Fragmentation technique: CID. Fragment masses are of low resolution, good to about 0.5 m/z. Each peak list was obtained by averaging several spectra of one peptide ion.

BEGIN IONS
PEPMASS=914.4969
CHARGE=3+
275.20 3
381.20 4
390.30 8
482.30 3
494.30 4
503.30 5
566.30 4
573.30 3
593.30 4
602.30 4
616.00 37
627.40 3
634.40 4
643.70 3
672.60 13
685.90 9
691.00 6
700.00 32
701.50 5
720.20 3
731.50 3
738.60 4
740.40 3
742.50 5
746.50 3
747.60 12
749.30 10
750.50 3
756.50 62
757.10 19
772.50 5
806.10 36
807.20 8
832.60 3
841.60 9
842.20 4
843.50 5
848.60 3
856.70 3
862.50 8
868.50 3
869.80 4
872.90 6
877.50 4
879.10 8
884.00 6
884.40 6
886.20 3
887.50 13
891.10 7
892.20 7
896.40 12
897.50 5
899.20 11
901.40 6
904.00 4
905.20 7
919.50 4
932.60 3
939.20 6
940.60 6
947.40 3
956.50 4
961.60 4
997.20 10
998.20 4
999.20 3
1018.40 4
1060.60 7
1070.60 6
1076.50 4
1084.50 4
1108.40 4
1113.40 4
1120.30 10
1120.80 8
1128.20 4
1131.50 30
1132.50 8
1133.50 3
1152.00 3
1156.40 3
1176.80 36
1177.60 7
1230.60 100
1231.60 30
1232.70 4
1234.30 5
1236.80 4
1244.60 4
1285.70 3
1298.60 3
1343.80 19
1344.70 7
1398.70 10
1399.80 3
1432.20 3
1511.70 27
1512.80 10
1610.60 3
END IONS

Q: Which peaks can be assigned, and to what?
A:
y2	275.20
y3	390.30
y4	503.30
y5	602.30
y11 2+	616.00
y12 2+	672.60
b13 2+	700.00
b6	746.50
b14-H2O 2+	747.60
y6	749.30
b14 2+	756.50
y15 2+	806.10
y16 2+	841.60
y7	862.50
b17 2+	891.10
y17-H2O 2+	896.40
b18 2+	940.60
y8	961.60
b19 2+	997.20
b9	1060.60
b20 2+	1070.60
y9	1076.50
b21 2+	1120.30
b10	1131.50
b10 M+1	1132.50
b22 2+	1176.80
y11	1230.60
y11 M+1	1231.60
b23 2+	1234.30
b12	1285.70
y12	1343.80
y12 M+1	1344.70
b13	1398.70
b13 M+1	1399.80
b14	1511.70
b14 M+1	1512.80

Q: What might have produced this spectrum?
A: IVFKEEGEQAPGIIPGDVIFVIDQK 99%

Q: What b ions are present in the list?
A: b6, b9, b10, b12, b13, b14, b17, b18, b19, b20, b21, b22 and b23.